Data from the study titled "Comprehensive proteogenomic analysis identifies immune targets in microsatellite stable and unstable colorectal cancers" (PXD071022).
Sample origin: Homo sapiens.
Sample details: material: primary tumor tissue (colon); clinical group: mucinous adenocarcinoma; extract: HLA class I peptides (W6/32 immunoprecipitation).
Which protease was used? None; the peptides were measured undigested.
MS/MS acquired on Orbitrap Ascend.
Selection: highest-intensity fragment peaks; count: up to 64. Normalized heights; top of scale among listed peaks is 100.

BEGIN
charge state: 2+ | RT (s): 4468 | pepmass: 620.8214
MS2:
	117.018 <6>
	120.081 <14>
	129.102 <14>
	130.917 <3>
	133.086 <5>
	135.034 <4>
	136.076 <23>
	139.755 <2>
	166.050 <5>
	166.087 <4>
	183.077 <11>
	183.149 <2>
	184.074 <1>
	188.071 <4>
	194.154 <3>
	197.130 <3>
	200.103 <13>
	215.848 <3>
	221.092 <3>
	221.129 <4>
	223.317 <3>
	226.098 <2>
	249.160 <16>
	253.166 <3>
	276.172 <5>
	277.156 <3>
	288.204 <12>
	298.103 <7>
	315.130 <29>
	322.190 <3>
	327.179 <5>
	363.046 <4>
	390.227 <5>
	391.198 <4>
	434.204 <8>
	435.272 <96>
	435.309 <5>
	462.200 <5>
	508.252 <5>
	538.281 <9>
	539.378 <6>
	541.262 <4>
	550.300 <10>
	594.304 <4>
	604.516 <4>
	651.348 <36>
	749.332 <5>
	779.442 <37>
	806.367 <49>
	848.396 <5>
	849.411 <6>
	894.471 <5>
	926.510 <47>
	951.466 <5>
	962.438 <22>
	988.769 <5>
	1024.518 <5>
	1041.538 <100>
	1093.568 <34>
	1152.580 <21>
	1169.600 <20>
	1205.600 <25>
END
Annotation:
166.087  y1 +F
322.190  y2 +R
435.272  y3 +L
550.300  y4 +D
651.348  y5 +T
779.442  y6 +K
390.227  y6++
926.510  y7 +F
1041.538  y8 +D
1169.600  y9 +Q
200.103  b2 +AQ
315.130  b3 +D
462.200  b4 +F
806.367  b7 +KTD
538.281  b9++ +LR
1024.518  y8-NH3
1152.580  y9-NH3
183.077  b2-NH3
298.103  b3-NH3
434.204  a4
276.172  FK internal
391.198  DFK internal
120.081  imm. F
Sequence: AQDFKTDLRF (0.99)
Chemical formula: C56H85N15O17 | Calculated monoisotopic mass: 1239.6248 Da | Precursor mass error: +2.8 ppm | Matched intensity: 66% | Measured neutral mass: 1239.628 Da